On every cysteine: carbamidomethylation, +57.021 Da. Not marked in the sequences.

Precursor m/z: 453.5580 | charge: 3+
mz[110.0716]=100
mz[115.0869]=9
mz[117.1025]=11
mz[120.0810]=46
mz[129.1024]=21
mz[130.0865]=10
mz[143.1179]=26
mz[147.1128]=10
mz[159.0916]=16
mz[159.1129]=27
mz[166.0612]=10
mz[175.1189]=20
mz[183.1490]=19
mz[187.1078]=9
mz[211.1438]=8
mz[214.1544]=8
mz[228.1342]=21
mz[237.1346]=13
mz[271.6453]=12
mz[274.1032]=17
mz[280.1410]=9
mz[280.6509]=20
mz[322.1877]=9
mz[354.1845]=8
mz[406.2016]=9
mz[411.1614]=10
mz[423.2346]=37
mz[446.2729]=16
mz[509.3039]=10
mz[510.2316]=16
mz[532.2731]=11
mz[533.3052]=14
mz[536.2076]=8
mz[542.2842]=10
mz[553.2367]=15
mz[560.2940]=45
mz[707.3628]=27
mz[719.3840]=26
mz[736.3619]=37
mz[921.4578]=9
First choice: (+43.01)-VHSADVFHTFR
Confidence: probable
Alternatives: none in contention
Modified residues: carbamylation on the N-terminus
Molecular formula: C61H87N19O17
Calculated monoisotopic mass: 1357.6527 Da
Error: -0.4 ppm
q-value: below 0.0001
Protein match: Prostacyclin synthase (Ptgis, O35074)
Fragment assignments: 175.1189 y1 | 322.1877 y2 | 423.2346 y3 | 560.2940 y4 | 280.6509 y4^2+ | 707.3628 y5 | 354.1845 y5^2+ | 921.4578 y7 | 406.2016 y10^3+ | 280.1410 b2 | 553.2367 b5 | 542.2842 y4-18 | 271.6453 y4-18^2+ | 115.0869 a1 | 274.1032 internal SAD | 411.1614 internal HSAD | 110.0716 imm. H | 120.0810 imm. F

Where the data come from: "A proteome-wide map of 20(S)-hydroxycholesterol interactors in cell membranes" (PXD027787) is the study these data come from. Material from Mus musculus was analysed. Experimental condition: strain: NIH3T3; material: cell lysate; extract: biotinylated 20(S)-hydroxycholesterol probe pulldown. The protein sample was treated with trypsin for digestion. Precursors were fragmented using HCD.